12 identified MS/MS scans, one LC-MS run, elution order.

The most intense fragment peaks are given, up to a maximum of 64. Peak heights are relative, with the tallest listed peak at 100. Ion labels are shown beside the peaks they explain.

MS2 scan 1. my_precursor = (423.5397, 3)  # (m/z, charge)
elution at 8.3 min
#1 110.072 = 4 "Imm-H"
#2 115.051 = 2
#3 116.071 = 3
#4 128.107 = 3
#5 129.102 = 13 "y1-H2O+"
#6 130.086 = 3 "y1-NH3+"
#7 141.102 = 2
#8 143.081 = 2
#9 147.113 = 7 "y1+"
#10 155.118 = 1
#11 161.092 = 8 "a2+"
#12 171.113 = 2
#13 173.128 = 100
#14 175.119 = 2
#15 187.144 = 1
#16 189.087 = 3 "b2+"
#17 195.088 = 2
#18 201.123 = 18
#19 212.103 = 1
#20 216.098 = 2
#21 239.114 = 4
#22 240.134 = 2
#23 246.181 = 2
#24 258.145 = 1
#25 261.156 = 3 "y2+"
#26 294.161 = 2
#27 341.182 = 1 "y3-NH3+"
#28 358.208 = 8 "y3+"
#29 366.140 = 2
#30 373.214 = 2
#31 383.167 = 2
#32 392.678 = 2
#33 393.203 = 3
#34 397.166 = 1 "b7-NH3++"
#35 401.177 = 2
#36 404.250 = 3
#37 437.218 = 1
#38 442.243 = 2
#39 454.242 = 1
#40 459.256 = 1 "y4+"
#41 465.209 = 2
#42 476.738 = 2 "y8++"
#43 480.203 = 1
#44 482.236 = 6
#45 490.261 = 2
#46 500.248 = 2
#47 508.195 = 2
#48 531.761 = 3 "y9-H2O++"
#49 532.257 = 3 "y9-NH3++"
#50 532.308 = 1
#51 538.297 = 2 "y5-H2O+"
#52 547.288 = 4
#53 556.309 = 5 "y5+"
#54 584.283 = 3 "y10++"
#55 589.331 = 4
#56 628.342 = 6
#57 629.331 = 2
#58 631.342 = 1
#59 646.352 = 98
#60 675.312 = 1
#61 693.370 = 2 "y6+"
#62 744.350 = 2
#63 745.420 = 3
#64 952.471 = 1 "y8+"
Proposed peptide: TSQC(+57.02)VHPTPNK
Assignment confidence: 99%
Modifications: carbamidomethylation on C4
Error: -0.5 ppm
Share of listed intensity explained: 19%

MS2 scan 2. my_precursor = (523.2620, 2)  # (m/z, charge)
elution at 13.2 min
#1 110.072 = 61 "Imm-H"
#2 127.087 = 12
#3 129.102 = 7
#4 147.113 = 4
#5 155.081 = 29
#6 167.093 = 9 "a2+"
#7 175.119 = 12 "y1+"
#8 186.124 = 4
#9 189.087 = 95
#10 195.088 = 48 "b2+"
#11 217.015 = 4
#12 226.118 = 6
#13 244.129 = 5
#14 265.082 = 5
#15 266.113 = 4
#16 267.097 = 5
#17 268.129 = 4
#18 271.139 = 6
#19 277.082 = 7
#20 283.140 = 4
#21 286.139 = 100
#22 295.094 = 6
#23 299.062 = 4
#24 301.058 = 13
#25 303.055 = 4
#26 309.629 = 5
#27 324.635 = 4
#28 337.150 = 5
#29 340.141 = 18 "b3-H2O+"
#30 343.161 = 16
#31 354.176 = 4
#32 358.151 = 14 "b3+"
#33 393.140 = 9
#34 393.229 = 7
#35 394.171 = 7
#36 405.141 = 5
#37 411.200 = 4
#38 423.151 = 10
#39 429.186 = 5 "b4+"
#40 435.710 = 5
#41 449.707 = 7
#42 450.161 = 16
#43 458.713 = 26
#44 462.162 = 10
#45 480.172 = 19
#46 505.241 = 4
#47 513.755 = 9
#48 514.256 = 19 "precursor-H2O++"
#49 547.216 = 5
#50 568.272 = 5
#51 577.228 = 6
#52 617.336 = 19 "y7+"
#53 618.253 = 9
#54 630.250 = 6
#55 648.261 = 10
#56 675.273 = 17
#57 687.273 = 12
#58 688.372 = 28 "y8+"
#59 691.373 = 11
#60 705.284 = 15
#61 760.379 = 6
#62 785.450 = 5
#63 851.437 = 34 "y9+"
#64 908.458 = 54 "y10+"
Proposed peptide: HGYAGGVASAR
Assignment confidence: 99%
Modifications: none
Error: -0.6 ppm
Share of listed intensity explained: 35%

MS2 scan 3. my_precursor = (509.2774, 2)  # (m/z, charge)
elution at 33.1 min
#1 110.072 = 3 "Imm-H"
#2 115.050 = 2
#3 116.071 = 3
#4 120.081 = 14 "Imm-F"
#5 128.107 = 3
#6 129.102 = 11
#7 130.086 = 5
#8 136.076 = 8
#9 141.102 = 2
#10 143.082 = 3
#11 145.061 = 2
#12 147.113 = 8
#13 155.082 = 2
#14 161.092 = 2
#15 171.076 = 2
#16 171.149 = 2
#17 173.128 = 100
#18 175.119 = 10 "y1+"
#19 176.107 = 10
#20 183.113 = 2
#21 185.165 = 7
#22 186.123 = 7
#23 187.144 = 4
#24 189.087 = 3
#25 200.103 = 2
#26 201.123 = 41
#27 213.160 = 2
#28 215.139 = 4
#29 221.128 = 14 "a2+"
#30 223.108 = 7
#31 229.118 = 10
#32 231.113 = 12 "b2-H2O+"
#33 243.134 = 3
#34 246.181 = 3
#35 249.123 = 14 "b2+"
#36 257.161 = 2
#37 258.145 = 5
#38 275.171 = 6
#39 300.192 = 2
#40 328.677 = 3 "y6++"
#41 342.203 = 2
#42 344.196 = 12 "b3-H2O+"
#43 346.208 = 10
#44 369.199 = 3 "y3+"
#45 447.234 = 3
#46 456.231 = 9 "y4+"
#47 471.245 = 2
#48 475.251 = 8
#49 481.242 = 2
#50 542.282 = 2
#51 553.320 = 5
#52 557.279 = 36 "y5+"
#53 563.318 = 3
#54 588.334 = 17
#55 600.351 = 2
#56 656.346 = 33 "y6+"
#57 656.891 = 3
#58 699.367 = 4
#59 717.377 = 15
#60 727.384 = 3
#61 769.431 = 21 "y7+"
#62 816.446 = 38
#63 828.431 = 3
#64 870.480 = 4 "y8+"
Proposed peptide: FTIVTSGHR
Assignment confidence: 99%
Modifications: none
Error: -0.1 ppm
Share of listed intensity explained: 32%

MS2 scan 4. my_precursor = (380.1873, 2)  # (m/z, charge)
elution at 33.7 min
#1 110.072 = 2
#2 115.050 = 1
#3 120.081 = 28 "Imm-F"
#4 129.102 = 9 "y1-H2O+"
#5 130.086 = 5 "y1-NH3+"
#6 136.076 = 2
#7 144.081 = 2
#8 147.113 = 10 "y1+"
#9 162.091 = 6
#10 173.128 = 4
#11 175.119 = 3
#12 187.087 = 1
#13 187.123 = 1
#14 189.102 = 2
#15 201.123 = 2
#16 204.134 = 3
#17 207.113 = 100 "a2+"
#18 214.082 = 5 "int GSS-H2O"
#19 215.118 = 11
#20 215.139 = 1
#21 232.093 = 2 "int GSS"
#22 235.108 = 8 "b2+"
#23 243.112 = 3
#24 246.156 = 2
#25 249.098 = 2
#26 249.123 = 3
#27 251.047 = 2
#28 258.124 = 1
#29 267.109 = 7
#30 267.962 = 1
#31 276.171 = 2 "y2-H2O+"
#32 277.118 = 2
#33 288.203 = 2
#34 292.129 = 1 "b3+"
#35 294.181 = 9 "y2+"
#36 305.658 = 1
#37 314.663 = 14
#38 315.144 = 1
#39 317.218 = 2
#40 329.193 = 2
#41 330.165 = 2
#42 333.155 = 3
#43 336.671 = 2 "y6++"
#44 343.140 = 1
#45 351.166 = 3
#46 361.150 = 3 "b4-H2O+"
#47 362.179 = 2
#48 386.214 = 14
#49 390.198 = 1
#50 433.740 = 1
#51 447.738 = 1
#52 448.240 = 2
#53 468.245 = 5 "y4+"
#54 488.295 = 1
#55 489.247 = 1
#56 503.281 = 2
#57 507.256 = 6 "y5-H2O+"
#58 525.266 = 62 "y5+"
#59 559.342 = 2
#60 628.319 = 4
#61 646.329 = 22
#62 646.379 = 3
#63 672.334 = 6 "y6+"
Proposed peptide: SFGSSFK
Assignment confidence: 95%
Modifications: none
Error: +0.2 ppm
Share of listed intensity explained: 63%

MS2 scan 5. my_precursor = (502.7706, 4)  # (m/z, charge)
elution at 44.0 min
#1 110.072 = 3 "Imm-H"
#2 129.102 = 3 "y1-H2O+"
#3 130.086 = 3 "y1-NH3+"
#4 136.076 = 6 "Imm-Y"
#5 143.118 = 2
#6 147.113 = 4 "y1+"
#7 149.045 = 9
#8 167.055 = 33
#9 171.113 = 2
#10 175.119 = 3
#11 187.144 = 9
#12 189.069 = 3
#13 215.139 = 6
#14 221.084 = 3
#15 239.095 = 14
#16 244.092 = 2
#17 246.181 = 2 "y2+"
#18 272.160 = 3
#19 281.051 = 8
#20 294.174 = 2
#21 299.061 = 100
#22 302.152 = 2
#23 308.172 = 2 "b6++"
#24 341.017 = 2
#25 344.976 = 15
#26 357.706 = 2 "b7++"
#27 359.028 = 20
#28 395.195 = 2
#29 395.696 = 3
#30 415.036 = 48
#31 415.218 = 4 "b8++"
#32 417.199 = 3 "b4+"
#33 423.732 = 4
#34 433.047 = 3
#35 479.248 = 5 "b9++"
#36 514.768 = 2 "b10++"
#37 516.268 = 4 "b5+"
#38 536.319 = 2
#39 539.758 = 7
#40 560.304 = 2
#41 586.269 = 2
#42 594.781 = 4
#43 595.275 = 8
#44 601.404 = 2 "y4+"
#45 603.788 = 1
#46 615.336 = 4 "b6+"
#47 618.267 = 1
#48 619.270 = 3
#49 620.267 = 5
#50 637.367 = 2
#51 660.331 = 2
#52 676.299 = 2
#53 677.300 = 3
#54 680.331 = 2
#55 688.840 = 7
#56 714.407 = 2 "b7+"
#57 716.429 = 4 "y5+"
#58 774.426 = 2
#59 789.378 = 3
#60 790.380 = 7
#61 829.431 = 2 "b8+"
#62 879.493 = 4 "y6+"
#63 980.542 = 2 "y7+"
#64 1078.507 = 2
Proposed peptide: AAHHVVVDQATYDK(+114.04)IVK
Assignment confidence: 90%
Modifications: a diglycine remnant of ubiquitin on K14
Error: -0.2 ppm
Share of listed intensity explained: 14%
Another precursor seems to contribute: MGLQSGC(+57.02)HTYVVR [z=3] - y1+ at 175.119, b2+ at 189.069, b3+ at 302.152, y4+ at 536.319, y5+ at 637.367, y6+ at 774.426, y9+ at 1078.507

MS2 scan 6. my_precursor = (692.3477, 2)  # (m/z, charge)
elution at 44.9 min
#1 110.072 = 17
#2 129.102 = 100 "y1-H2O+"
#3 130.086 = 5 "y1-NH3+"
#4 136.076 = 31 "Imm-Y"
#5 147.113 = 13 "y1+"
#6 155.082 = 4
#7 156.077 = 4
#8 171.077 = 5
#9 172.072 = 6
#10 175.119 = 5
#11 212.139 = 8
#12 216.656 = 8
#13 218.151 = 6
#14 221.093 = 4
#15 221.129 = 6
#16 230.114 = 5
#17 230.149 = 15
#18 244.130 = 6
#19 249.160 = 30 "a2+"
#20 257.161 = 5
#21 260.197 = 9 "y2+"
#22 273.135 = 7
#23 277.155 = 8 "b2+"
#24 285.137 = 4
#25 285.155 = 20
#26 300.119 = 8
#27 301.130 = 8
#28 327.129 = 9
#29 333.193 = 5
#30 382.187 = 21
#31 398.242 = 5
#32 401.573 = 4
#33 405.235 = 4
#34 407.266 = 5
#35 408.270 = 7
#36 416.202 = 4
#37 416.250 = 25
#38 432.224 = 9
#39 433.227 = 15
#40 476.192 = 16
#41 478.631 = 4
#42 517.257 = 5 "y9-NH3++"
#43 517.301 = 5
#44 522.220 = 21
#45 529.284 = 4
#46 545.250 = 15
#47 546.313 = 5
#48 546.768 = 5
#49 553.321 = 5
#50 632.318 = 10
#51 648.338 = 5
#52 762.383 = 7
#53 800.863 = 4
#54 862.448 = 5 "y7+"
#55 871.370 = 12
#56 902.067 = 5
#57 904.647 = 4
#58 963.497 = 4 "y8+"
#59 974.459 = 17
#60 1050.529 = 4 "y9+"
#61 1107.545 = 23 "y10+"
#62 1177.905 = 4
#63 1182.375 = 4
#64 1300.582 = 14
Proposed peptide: LYGSTNQMQTIK
Assignment confidence: 99%
Modifications: none
Error: -4.0 ppm
Share of listed intensity explained: 36%

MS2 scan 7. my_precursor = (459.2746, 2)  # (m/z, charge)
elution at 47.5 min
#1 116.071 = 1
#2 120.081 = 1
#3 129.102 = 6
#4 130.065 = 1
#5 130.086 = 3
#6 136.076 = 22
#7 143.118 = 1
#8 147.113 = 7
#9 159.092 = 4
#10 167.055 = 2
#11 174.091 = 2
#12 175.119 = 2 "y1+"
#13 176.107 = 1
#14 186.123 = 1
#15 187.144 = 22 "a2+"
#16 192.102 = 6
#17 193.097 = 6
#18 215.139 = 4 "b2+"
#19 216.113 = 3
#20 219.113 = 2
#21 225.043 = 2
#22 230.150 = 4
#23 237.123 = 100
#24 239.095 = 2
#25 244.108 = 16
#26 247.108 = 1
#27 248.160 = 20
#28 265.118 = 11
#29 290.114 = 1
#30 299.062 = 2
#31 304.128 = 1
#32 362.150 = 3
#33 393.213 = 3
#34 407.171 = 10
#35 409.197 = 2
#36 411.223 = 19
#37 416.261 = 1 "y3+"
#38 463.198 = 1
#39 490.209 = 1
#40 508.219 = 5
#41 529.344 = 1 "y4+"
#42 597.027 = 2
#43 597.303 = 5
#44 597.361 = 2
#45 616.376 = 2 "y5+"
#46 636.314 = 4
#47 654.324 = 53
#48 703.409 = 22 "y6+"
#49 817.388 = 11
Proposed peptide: TLSSIQLR
Assignment confidence: 90%
Modifications: none
Error: +0.5 ppm
Share of listed intensity explained: 13%

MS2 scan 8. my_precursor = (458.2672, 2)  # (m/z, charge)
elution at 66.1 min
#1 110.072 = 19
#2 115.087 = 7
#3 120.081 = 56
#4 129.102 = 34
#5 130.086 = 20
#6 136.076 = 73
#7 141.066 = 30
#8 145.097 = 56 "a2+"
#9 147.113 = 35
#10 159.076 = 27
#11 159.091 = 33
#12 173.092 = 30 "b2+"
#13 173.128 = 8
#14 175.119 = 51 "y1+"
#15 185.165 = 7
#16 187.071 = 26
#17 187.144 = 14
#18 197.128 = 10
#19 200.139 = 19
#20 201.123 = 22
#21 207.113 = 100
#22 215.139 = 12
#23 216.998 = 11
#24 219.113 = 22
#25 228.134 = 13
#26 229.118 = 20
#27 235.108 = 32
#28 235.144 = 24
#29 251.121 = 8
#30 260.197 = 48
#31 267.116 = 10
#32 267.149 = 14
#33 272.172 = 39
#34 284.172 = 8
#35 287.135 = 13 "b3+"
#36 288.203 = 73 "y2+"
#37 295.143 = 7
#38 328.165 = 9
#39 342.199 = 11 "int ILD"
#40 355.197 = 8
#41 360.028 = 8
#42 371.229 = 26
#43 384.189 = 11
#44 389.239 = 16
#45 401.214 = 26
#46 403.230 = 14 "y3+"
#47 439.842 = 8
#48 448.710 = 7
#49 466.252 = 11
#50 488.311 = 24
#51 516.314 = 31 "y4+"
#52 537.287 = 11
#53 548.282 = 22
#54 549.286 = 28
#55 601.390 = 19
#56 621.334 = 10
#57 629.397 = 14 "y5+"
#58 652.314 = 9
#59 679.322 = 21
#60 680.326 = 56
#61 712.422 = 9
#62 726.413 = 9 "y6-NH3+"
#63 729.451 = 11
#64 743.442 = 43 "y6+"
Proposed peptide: TANILDLR
Assignment confidence: 99%
Modifications: none
Error: +1.4 ppm
Share of listed intensity explained: 23%

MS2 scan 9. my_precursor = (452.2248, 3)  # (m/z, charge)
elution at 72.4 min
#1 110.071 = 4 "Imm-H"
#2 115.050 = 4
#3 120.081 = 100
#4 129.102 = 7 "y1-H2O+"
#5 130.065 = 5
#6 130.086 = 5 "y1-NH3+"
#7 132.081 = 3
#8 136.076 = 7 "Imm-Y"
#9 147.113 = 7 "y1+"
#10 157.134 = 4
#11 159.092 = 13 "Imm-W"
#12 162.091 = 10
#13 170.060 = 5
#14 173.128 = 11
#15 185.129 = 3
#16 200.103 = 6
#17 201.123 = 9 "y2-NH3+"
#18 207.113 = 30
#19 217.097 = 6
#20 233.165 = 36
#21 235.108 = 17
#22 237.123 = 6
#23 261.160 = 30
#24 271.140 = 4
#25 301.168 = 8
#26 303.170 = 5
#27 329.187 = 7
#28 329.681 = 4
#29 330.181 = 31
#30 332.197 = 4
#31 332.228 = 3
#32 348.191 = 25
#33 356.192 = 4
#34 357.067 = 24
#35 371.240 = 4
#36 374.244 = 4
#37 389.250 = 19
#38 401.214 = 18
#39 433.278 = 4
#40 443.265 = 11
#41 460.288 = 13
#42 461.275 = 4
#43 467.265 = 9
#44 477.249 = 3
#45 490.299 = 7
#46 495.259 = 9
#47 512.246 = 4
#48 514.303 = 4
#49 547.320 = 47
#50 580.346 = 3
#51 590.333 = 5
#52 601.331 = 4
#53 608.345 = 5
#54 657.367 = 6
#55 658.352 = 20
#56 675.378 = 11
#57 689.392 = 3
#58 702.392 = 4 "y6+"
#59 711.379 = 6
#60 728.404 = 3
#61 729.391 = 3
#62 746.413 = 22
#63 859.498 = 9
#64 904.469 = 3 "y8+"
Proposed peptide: WTYAMAYHLAK
Assignment confidence: 90%
Modifications: none
Error: -1.0 ppm
Share of listed intensity explained: 8%

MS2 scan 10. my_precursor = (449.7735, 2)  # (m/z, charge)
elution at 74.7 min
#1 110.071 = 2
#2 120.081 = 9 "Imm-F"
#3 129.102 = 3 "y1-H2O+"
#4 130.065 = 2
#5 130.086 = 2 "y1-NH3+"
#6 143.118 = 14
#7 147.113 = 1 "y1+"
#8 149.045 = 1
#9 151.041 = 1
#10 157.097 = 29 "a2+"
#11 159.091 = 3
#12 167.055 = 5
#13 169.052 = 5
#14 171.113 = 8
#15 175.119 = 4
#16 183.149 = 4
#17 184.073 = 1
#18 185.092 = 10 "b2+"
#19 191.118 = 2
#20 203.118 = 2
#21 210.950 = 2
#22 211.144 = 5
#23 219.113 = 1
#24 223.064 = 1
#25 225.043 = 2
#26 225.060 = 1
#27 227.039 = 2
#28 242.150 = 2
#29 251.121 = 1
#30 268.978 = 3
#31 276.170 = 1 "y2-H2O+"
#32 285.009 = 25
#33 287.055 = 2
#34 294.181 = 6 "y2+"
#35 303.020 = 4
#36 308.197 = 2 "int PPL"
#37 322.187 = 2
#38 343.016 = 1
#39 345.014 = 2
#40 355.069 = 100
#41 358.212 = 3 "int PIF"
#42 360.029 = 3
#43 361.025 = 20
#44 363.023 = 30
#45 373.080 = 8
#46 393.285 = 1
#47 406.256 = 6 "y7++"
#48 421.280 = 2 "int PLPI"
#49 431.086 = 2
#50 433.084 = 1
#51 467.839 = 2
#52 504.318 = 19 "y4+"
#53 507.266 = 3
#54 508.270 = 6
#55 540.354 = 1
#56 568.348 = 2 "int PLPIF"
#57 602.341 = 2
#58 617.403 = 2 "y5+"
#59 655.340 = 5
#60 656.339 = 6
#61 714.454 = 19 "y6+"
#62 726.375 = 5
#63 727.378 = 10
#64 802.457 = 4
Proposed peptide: SPPLPIFK
Assignment confidence: 99%
Modifications: none
Error: +0.1 ppm
Share of listed intensity explained: 27%

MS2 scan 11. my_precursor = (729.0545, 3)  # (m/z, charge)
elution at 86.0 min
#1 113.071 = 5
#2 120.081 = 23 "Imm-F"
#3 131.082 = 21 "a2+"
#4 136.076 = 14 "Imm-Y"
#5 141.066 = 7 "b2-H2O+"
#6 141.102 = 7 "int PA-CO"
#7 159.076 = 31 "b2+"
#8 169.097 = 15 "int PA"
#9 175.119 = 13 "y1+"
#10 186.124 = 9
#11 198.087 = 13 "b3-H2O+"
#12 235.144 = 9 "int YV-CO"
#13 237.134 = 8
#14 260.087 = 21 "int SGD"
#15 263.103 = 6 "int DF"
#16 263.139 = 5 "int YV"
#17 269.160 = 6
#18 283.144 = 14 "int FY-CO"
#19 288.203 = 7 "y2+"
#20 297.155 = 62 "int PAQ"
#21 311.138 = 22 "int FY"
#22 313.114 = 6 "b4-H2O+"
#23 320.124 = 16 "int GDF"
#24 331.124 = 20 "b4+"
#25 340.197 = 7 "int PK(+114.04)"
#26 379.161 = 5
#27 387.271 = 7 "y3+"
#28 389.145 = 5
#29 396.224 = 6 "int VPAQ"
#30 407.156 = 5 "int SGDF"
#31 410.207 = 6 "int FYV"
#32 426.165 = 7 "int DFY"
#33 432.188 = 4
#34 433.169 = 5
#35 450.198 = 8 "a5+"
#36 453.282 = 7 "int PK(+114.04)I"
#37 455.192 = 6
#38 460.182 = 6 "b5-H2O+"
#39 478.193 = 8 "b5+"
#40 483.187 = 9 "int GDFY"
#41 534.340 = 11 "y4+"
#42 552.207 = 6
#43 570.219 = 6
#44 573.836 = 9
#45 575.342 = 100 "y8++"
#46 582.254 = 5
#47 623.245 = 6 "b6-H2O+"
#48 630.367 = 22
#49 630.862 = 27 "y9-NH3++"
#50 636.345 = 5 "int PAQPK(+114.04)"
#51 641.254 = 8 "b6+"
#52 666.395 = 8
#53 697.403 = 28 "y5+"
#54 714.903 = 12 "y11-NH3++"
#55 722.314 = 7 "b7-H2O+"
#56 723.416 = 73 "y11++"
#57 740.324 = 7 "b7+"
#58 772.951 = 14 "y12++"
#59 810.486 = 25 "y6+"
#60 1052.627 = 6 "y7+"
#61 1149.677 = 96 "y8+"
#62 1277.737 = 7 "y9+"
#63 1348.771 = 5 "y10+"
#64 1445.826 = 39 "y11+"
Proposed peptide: ASGDFYVPAQPK(+114.04)IYFVIR
Assignment confidence: 99%
Modifications: a diglycine remnant of ubiquitin on K12
Error: +2.2 ppm
Share of listed intensity explained: 89%

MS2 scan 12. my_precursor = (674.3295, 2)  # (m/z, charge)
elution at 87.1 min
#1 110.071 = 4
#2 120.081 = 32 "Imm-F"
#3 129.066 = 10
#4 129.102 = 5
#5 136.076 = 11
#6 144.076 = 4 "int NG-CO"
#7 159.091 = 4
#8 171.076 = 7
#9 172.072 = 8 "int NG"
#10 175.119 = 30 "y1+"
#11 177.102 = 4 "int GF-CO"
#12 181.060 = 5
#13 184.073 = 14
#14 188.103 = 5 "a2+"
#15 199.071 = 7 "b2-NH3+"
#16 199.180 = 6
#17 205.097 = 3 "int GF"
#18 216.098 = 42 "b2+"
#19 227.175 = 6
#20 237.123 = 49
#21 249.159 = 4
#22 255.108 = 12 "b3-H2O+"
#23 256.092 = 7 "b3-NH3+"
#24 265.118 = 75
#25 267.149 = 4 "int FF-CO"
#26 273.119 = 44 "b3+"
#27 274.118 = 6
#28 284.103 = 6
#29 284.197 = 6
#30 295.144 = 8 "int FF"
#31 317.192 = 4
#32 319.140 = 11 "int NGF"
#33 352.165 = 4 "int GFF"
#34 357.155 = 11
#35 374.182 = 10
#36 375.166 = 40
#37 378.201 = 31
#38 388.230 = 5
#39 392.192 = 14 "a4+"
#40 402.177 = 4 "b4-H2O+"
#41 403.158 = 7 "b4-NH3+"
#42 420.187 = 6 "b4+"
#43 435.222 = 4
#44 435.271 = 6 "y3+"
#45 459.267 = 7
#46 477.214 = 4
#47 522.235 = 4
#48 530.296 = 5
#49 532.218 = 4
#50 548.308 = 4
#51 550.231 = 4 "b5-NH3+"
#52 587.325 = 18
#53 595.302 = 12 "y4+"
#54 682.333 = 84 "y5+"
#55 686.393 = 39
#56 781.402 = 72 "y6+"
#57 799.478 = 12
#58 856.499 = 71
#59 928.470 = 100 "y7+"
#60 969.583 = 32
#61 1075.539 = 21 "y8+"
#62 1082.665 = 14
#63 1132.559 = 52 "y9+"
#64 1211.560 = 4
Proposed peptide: TNGFFVSC(+57.02)FIR
Assignment confidence: 99%
Modifications: carbamidomethylation on C8
Error: +0.2 ppm
Share of listed intensity explained: 53%
Another precursor seems to contribute: TYLLGIVQAAAAR [z=2] - b2+ at 265.118, y3+ at 317.192, b3+ at 378.201, y4+ at 388.230, y5+ at 459.267, b5+ at 548.308, y6+ at 587.325, y7+ at 686.393, y8+ at 799.478, y9+ at 856.499, y10+ at 969.583, y11+ at 1082.665

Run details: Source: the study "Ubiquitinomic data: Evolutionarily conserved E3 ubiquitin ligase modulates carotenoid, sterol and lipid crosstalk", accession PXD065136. The biological material was derived from Phaffia rhodozyma. Conditions of this sample: strain: CBS 6938; genotype: wild type; material: cells; time: 12 h culture; extract: K-ε-GG ubiquitin remnant peptide enrichment. The peptides result from digestion with trypsin. Setup: Q Exactive HF-X, HCD.